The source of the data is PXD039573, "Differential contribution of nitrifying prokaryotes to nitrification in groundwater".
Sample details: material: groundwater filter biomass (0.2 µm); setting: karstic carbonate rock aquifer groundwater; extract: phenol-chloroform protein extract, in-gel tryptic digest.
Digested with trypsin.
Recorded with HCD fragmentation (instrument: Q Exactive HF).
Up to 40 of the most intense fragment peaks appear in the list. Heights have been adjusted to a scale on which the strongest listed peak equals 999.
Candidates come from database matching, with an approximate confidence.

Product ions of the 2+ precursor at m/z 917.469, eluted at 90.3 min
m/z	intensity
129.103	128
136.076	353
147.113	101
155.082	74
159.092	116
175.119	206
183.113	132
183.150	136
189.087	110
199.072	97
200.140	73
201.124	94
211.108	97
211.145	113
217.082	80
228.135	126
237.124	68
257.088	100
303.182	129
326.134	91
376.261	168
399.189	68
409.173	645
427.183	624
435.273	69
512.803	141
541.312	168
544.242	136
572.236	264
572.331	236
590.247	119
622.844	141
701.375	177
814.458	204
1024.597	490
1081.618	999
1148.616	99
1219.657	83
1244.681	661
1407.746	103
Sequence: (pyro)-QVDTYYGPLLEHFLR
Probability: 99%
PTMs: cyclisation to pyroglutamate on the N-terminus
Formula: C87H124N20O24
Theoretical neutral mass: 1832.9097 Da
Share of listed intensity explained: 82%
Precursor neutral mass: 1832.923 Da
Ion assignments: 175.119 [y1]; 435.273 [y3]; 572.331 [y4]; 701.375 [y5]; 814.458 [y6]; 1024.597 [y8]; 512.803 [y8++]; 1081.618 [y9]; 541.312 [y9++]; 1244.681 [y10]; 622.844 [y10++]; 1407.746 [y11]; 211.108 [b2]; 326.134 [b3]; 427.183 [b4]; 590.247 [b5]; 409.173 [b4-H2O]; 572.236 [b5-H2O]; 183.113 [a2]; 399.189 [a4]; 155.082 [internal GP]; 183.150 [internal PL-CO]; 189.087 [internal DT-CO]; 199.072 [internal DT-H2O]; 211.145 [internal PL]; 217.082 [internal DT]; 136.076 [imm(Y)]